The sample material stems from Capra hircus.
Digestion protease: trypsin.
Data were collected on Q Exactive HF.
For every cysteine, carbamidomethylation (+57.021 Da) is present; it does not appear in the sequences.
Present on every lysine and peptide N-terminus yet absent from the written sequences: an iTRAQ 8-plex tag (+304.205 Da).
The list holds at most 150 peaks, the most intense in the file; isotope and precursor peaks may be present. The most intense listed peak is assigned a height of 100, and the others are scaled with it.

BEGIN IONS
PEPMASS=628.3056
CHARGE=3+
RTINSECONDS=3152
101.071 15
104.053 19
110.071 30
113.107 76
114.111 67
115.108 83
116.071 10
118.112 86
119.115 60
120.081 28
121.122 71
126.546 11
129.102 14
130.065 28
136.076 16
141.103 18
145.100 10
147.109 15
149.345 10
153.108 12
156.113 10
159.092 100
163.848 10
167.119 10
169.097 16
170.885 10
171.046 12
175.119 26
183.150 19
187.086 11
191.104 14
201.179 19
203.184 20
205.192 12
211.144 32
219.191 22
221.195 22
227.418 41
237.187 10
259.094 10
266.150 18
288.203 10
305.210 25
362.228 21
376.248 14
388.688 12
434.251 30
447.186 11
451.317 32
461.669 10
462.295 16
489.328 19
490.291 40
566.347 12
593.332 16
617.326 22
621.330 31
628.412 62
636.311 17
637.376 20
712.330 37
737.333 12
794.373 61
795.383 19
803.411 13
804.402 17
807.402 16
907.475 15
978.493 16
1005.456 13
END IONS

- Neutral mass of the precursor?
  The expression (m/z − 1.00728) × 3 evaluates to 1881.895 Da.

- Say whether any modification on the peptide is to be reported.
  No, none.

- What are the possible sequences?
  - GQMWASDWAEELR (0.99)

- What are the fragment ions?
  immonium Q (101.071); immonium M (104.053); tag reporter (113.107); tag reporter (114.111); tag reporter (115.108); tag reporter (118.112); tag reporter (119.115); tag reporter (121.122); immonium W (159.092); y1 (175.119); y2 (288.203); intact tag (305.210); b1 (362.228); a2 (462.295); b2 (490.291); a3 (593.332); y5 (617.326); b3 (621.330); y6 (803.411); b4 (807.402); y8 (1005.456)

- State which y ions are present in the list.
  y1, y2, y5, y6 and y8.

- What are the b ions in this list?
  b1, b2, b3 and b4.